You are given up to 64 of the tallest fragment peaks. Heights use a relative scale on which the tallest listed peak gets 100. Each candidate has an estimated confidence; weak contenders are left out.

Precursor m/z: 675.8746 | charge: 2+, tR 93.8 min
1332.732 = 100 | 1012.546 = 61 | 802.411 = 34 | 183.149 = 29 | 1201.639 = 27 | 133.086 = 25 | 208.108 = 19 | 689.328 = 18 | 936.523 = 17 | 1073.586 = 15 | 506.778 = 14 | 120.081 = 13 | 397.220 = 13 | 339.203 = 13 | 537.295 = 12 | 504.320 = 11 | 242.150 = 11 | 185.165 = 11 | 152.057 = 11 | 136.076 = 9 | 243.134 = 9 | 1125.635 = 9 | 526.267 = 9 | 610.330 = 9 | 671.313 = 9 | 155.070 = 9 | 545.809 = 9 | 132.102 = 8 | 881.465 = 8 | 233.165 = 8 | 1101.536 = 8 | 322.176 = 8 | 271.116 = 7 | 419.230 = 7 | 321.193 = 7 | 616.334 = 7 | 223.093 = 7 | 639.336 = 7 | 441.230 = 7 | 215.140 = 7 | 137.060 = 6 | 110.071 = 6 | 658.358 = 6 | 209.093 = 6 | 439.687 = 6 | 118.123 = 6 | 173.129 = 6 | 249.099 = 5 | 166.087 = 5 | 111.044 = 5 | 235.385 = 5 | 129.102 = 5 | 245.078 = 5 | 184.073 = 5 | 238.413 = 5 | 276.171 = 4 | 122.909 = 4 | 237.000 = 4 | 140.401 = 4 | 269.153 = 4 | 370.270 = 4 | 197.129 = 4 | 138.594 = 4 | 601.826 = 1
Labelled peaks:
ion	m/z
immonium H	110.071
y1	132.102
immonium Y	136.076
b2-18	208.108
b2-17	209.093
y2-18	242.150
y2-17	243.134
b3-18	321.193
b3-17	322.176
b3	339.203
y3	397.220
b4-17	419.230
y8^2	506.778
y4	526.267
b9-18^2	537.295
b10^2	610.330
internal PILYE	616.334
y5-18	671.313
y5	689.328
y6	802.411
b8-18	936.523
y8	1012.546
b9-18	1073.586
y9	1125.635
b10-18	1201.639
Interpretation: QPIPILYEHQL (99%)
PTMs: none | Formula: C64H99N15O17 | Precursor mass error: +0.2 ppm | Backbone bonds with an ion: 7 of 10 | Measured neutral mass: 1349.735 Da | Stretches of unproven order: Q1-P2, P4-I5, H9-Q10

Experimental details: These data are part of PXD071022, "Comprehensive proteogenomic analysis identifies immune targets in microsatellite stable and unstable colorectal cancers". The sample originates from Homo sapiens. Recorded for this sample: material: primary tumor tissue (rectum); clinical group: rectum adenocarcinoma; extract: HLA class I peptides (W6/32 immunoprecipitation). The spectra come from peptides that were not subjected to protease digestion. Note that the instrument was Orbitrap Ascend.